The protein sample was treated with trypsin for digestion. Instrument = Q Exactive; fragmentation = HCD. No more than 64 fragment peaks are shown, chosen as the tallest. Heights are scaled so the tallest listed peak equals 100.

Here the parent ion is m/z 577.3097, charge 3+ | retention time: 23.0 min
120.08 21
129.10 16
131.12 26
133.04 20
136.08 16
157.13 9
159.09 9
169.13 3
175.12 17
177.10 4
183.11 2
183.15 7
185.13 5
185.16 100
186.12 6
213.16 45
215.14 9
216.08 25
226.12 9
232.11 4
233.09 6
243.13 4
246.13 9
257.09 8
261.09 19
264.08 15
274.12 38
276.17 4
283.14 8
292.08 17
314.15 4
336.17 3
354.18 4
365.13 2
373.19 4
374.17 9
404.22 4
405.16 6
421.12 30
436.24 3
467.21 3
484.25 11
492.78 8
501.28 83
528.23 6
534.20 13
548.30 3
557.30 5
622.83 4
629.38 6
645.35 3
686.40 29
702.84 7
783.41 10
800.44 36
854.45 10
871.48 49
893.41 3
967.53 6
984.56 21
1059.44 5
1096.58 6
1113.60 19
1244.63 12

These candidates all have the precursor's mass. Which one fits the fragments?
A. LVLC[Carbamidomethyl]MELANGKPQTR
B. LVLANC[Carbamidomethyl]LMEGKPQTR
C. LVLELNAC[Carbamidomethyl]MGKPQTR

A. Matching the b and y ions to the spectrum gives 17 for A, 8 for B and 8 for C.

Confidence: 0.99
Peak identities: 133.04 Imm-C(cam) | 157.13 internal LA-28 | 175.12 y1 | 185.13 internal LA | 185.16 a2 | 186.12 internal GK | 213.16 b2 | 215.14 internal EL-28 | 226.12 internal PQ | 233.09 internal ME-28 | 243.13 internal EL | 246.13 internal LC[Carbamidomethyl]-28 | 261.09 internal ME | 264.08 internal C[Carbamidomethyl]M-28 | 274.12 internal LC[Carbamidomethyl] | 276.17 y2 | 292.08 internal C[Carbamidomethyl]M | 373.19 internal VLC[Carbamidomethyl] | 374.17 internal MEL | 404.22 y3 | 405.16 internal LC[Carbamidomethyl]M | 421.12 internal C[Carbamidomethyl]ME | 436.24 y8^2 | 484.25 y4-17 | 492.78 y9^2 | 501.28 y4 | 534.20 internal LC[Carbamidomethyl]ME | 548.30 y10-18^2 | 557.30 y10^2 | 622.83 y11^2 | 629.38 y5 | 686.40 y6 | 702.84 y12^2 | 783.41 y7-17 | 800.44 y7 | 854.45 y8-17 | 871.48 y8 | 967.53 y9-17 | 984.56 y9 | 1096.58 y10-17 | 1113.60 y10 | 1244.63 y11